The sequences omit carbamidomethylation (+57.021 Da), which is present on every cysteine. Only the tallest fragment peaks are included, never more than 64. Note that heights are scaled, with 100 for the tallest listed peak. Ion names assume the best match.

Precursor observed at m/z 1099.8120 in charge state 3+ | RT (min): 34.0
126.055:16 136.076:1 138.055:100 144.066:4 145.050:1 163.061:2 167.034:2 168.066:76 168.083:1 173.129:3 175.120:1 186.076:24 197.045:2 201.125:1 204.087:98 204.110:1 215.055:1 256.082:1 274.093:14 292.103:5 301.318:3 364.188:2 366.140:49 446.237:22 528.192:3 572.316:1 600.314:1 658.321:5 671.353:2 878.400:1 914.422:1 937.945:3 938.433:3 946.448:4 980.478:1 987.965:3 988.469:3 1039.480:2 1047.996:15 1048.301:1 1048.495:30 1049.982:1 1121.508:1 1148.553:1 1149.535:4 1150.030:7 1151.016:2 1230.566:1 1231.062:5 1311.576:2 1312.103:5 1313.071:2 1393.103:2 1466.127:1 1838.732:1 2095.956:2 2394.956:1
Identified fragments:
mz,ion
136.076,Y immonium
138.055,HexNAc fragment oxonium
144.066,HexNAc fragment oxonium
168.066,HexNAc-2H2O oxonium
173.129,a(2)
175.120,y(1)
186.076,HexNAc-H2O oxonium
201.125,b(2)
204.087,HexNAc oxonium
364.188,b(3)
366.140,HexHexNAc oxonium
446.237,y(4)
528.192,Hex2HexNAc oxonium
600.314,b(5)
658.321,y(6)
671.353,b(6)
878.400,y(8)
946.448,Y0++
1047.996,Y1++
1048.495,Y1++ iso1
1149.535,Y2++
1150.030,Y2++ iso1
1230.566,Y3++
1311.576,Y4++
Leading candidate: TVYVHANQTGYPDPSSR with an N-glycan of about 1404 Da, composition not settled, taking the precursor as the M+2 isotope peak (high)
Precursor neutral mass: 3296.414 Da

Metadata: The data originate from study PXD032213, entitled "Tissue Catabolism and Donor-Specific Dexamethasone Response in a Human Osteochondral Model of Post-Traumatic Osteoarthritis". Source organism: Homo sapiens. Sample conditions: material: articular cartilage; clinical group: normal (Collins grade 0-1); treatment: no treatment; time: 21 days culture; medium: low-glucose phenol red-free DMEM. enzyme=trypsin. Instrument: Q Exactive HF-X; fragmentation: HCD.